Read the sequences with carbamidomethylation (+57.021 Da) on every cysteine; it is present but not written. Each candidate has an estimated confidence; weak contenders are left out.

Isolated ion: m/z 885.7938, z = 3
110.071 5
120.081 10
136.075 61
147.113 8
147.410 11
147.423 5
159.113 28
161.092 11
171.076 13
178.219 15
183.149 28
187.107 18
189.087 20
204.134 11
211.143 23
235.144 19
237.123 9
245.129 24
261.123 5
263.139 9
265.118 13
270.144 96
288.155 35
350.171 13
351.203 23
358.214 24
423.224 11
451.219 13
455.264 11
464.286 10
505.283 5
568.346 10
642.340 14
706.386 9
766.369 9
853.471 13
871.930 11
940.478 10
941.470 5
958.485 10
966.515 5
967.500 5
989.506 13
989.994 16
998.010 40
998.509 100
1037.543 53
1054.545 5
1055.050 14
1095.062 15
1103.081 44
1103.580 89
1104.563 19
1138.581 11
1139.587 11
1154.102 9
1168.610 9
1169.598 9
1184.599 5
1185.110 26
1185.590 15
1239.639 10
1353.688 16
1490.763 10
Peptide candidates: {"VYTSPLPFIFHNTTPSFNQLFGK": "99%"}
Modifications: none; Chemical formula: C128H183N29O33; Theoretical neutral mass: 2654.3533 Da; Precursor error: +2.4 ppm; Bonds covered: 16 of 22; Precursor neutral mass: 2654.360 Da; Termini: one end was not made by the enzyme
Peak labels: 1103.580 y19(2+)+i, 136.075 Y immonium, 1037.543 y9, 1103.081 y19(2+), 998.010 y17(2+), 358.214 int LPF, 245.129 b2-H2O, 351.203 y3, 235.144 a2, 187.107 y2-NH3, 989.994 y17-NH3(2+)+i, 1353.688 y12, 642.340 int PFIFH, 853.471 y7, 451.219 b4, 989.506 y17-NH3(2+), 423.224 a4, 204.134 y2, 455.264 int PLPF, 1139.587 y10+i, 1138.581 y10, 1490.763 y13, 568.346 int PLPFI, 1239.639 y11, 464.286 y4, 940.478 y8, 120.081 F immonium, 706.386 y6, 263.139 b2, 147.113 y1, 941.470 y8+i, 505.283 int PFIF, 1054.545 y18(2+), 110.071 H immonium

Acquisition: Sample conditions: run type: standard; material: synthetic tryptic peptide pool. Acquisition: HCD on Orbitrap Fusion ETD. Source: synthetic peptides.